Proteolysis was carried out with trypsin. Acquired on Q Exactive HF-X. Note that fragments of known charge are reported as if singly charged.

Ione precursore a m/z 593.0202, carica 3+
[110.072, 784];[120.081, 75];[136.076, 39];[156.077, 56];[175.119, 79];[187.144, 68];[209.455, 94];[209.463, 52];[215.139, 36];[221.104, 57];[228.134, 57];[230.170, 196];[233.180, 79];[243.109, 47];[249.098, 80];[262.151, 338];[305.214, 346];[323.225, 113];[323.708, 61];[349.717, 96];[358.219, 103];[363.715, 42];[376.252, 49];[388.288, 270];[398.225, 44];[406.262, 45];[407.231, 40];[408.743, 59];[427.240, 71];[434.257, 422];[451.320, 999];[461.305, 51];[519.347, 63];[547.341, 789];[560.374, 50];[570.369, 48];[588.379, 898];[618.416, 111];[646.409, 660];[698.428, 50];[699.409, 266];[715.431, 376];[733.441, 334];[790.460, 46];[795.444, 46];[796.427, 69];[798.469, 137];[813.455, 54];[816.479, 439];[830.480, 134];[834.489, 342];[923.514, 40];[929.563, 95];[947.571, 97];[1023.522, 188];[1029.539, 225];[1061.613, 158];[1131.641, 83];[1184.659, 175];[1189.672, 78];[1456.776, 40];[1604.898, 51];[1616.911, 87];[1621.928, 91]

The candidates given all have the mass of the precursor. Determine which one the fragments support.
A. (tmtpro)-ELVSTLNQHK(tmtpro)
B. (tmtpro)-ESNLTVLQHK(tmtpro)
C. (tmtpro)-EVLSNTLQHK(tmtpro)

Answer A: (tmtpro)-ELVSTLNQHK(tmtpro).

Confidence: 0.99
Matched peaks: imm. H 110.072, TL-CO internal 187.144, TL internal 215.139, LN internal 228.134, NQ internal 243.109, tag ion 305.214, a1 406.262, y4-NH3++ 407.231, b1 434.257, y1 451.320, a2 519.347, b2 547.341, y2-H2O 570.369, y2 588.379, a3 618.416, b3 646.409, y3-H2O 698.428, y3-NH3 699.409, b4-H2O 715.431, b4 733.441, y4-NH3 813.455, b5-H2O 816.479, y4 830.480, b5 834.489, b6-H2O 929.563, b6 947.571, b7 1061.613, y7 1131.641, b8 1189.672